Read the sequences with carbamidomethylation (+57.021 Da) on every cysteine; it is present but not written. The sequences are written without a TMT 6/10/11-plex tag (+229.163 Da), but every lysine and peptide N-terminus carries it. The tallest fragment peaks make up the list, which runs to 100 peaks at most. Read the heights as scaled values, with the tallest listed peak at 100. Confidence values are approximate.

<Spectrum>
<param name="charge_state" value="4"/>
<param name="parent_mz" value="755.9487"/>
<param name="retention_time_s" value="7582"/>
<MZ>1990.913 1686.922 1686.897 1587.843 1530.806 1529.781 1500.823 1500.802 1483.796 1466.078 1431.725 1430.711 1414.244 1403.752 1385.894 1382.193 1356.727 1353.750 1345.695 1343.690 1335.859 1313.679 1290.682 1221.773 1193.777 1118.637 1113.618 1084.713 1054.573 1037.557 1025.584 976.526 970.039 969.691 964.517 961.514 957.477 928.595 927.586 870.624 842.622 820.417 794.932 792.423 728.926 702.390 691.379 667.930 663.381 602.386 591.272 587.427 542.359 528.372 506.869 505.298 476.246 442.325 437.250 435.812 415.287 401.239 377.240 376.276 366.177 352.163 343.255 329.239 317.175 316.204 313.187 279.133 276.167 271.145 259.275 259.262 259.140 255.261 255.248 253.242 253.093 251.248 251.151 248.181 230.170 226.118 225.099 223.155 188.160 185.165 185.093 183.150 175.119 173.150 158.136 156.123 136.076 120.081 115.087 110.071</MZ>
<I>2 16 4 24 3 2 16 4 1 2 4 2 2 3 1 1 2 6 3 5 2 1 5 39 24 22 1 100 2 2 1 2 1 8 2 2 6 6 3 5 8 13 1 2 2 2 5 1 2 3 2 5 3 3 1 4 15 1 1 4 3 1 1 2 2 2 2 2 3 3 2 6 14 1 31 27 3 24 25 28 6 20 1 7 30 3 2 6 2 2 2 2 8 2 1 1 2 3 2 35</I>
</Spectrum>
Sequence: KIGLVDHIVSPLGDGLKDAETR (confidence 0.99)
PTMs: only the fixed ones; Elemental formula: C126[13C]12H233N32[15N]3O39; Precursor error: +0.6 ppm; Protein match: Trifunctional enzyme subunit alpha, mitochondrial (MGAL_10B033388, A0A8B6CMG1); Position in protein: 213-234; Neutral mass: 3019.766 Da; Residues the ladder does not order: I2-L4, G13-D14, G15-K17, A19-E20
Peak identities: [(110.071, "imm H"), (175.119, "y1"), (185.093, "internal-SP"), (223.155, "internal-HI-CO"), (225.099, "internal-DH-CO"), (230.170, "whole tag"), (251.151, "internal-HI"), (253.093, "internal-DH"), (259.140, "y2-NH3"), (276.167, "y2"), (352.163, "internal-VDH"), (366.177, "internal-DHI"), (435.812, "b4^2"), (437.250, "internal-HIVS"), (476.246, "y4"), (528.372, "internal-GLK"), (587.427, "b1"), (591.272, "y5"), (602.386, "b7-H2O^2"), (667.930, "b8^2"), (702.390, "y11^2"), (842.622, "a4"), (870.624, "b4"), (969.691, "b5"), (1084.713, "b6"), (1118.637, "y8"), (1193.777, "a7"), (1221.773, "b7"), (1290.682, "y10"), (1483.796, "y12-NH3"), (1500.823, "y12"), (1587.843, "y13"), (1686.922, "y14")]

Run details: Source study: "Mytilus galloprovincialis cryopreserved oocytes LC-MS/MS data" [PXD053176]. The biological source of the sample is Mytilus galloprovincialis. Conditions of this sample: material: oocytes; multiplexed conditions: seawater control, DMSO 1.5 M, ethylene glycol 1.5 M, each cryoprotectant with flash freezing or monitored slow freezing; fraction: 6. Proteolytic enzyme: trypsin. Note that the instrument was LTQ Orbitrap Elite.